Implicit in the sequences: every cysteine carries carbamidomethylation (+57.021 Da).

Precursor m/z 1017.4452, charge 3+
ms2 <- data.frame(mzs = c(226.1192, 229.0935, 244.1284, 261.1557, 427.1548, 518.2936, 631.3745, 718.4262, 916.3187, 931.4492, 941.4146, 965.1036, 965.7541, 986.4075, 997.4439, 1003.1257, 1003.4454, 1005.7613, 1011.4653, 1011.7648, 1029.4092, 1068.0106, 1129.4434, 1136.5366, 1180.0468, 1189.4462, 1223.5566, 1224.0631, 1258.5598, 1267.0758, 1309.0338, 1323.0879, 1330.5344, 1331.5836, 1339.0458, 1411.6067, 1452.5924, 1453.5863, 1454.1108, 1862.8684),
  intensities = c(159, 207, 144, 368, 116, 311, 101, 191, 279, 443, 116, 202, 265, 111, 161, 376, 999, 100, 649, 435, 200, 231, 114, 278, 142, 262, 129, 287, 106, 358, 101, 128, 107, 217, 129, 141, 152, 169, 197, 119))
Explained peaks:
mz,ion
229.0935,b2
244.1284,y2-NH3
261.1557,y2
518.2936,y5
631.3745,y6
916.3187,b8
931.4492,y15++
941.4146,y23+++
1011.4653,y16++
1011.7648,precursor-NH3+++
1029.4092,b9
1068.0106,y17++
1136.5366,y18++
1180.0468,y19++
1189.4462,b10
1223.5566,y20++
1224.0631,y20++ isotope
1258.5598,y21-NH3++
1267.0758,y21++
1323.0879,y22-NH3++
1330.5344,b22-NH3++
1331.5836,y22++
1339.0458,b22++
1411.6067,y23++
1452.5924,b24++
Interpretation: [Carbamyl]-NACESSSHICPYCNREFTYIGSLNK
Probability correct: 99%
Competing matches: none close
Intensity explained: 64%
Bond coverage: 14 of 24
Organism: Homo sapiens
Observed mass: 3049.314 Da

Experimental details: The sample analysed here came from Homo sapiens. Recorded for this sample: strain: U2OS; treatment: untreated; time: 0 h; extract: His10-SUMO-2 conjugate purification (denaturing). The peptides result from digestion with trypsin. Dissociation method: HCD.